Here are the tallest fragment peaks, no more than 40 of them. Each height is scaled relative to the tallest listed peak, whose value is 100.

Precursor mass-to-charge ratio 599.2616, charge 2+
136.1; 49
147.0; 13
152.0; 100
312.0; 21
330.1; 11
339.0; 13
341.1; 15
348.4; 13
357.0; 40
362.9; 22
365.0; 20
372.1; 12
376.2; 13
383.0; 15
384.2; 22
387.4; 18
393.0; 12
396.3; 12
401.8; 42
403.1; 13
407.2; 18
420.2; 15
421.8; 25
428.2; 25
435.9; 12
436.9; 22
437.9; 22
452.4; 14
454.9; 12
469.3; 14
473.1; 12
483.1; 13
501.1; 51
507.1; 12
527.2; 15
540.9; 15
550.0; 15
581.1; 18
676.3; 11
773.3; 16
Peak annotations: nothing assigned
Ranking: unidentified

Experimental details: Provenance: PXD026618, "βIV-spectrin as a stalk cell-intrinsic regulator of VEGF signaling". The material is from Mus musculus. The mass spectrometer was Orbitrap Fusion Lumos. Fragment m/z values are accurate only to about 0.5.